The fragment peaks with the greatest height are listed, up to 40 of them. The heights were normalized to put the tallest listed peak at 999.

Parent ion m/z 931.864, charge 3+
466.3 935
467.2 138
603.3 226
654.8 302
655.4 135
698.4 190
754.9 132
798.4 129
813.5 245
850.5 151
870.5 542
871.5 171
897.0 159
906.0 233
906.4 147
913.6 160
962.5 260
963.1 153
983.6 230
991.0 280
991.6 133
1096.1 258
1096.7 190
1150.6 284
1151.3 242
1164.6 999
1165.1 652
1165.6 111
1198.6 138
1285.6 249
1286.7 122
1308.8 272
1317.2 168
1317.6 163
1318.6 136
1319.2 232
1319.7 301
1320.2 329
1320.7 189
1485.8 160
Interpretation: [+304.2071]-K[+304.2071]LASQGDSISSQLGPIHPPPR - high, 99%
Mods: a TMTpro tag on the N-terminus and a TMTpro tag on K1 | Elemental formula: C111[13C]14H207N31[15N]4O36 | Share of listed intensity explained: 64% | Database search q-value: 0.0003 | From protein: Far upstream element-binding protein 2 (KHSRP, Q92945) | Residues: 122-142 | Taxon: Homo sapiens | Neutral mass: 2792.570 Da | Order taken from the database: K1-L2, A3-D7, S8-I9, S11-Q12, P15-I16, P18-R21
Explained peaks: {"y4": 466.3, "y4 M+1": 467.2, "y5": 603.3, "b7 2+": 654.8, "y6-H2O or b8 2+": 698.4, "b9 2+": 754.9, "b10 2+": 798.4, "y7": 813.5, "b2": 850.5, "y8": 870.5, "y8 M+1": 871.5, "b12-H2O 2+": 897.0, "b12 2+": 906.0, "b13 2+": 962.5, "y9": 983.6, "b14 2+": 991.0, "b16 2+": 1096.1, "b17 2+": 1164.6, "y11": 1198.6, "y12": 1285.6, "y12 M+1": 1286.7, "b7": 1308.8, "y14": 1485.8}

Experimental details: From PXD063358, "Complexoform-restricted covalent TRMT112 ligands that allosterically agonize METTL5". This sample is of Homo sapiens origin. Cleaved with trypsin. The spectra were recorded with CID fragmentation. Fragment masses are of low resolution, good to about 0.5 m/z.